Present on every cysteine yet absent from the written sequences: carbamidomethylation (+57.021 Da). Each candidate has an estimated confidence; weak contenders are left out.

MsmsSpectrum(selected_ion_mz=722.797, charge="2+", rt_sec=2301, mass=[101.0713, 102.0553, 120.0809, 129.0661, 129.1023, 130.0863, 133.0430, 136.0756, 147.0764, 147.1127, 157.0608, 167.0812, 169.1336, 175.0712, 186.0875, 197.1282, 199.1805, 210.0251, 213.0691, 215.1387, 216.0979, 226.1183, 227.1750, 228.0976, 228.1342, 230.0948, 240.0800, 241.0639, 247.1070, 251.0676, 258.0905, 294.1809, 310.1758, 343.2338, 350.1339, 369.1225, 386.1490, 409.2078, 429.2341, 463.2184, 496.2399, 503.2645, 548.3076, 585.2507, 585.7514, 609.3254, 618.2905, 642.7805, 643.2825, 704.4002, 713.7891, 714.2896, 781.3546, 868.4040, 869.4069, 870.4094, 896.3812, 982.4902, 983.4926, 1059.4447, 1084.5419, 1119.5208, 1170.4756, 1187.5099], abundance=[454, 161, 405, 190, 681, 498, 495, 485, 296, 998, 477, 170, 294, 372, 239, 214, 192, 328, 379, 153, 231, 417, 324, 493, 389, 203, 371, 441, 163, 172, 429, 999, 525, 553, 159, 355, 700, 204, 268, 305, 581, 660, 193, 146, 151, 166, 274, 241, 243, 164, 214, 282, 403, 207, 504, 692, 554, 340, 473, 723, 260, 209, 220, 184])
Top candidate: CPQYDYDCPVK [very high, 99%]
Chemical formula: C62H89N15O21S2 | Monoisotopic mass: 1443.5799 Da | Share of listed intensity explained: 45% | Backbone bonds with an ion: 9 of 10 | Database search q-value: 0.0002 | Species: Porites lobata | Residues the ladder does not order: P9-V10
Annotation:
101.0713 → imm(Q)
129.1023 → y1-H2O+
130.0863 → y1-NH3+
133.0430 → a1+
136.0756 → imm(Y)
147.1127 → y1+
230.0948 → a2+
240.0800 → b2-H2O+
258.0905 → b2+
343.2338 → y3+
369.1225 → b3-NH3+
386.1490 → b3+
503.2645 → y4+
585.2507 → y9-H2O++
585.7514 → y9-H2O++ M+1
618.2905 → y5+
642.7805 → y10++
643.2825 → y10++ M+1
713.7891 → precursor-H2O++
714.2896 → precursor-NH3++
781.3546 → y6+
896.3812 → y7+
1059.4447 → y8+
1170.4756 → y9-NH3+
1187.5099 → y9+

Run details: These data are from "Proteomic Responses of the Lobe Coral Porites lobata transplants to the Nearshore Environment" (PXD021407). Sample: Porites lobata. Experimental condition: material: coral fragment; extract: host S9 post-mitochondrial protein fraction, tryptic digest. enzyme=trypsin. Data were collected with HCD fragmentation on Q Exactive.